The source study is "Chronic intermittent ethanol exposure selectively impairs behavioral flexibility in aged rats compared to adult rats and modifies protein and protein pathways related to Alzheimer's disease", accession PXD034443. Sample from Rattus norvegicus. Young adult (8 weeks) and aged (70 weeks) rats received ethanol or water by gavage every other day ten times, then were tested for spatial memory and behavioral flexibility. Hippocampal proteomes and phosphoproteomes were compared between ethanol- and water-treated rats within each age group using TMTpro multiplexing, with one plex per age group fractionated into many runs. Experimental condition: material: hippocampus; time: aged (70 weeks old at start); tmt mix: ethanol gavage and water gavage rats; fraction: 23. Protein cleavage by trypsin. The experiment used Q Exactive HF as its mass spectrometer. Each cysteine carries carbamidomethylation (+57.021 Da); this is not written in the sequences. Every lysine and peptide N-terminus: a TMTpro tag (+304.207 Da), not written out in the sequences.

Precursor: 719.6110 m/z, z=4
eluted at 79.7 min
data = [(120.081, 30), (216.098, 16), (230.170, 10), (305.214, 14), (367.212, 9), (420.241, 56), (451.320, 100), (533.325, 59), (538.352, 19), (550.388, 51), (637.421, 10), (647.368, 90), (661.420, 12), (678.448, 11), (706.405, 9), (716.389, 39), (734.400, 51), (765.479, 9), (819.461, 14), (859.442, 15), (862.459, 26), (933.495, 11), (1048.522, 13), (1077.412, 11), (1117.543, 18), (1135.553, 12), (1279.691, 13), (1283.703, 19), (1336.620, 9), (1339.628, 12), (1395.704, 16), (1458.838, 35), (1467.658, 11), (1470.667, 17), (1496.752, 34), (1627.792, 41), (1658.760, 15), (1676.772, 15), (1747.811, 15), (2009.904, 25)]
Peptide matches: no confident match
Observed mass: 2874.415 Da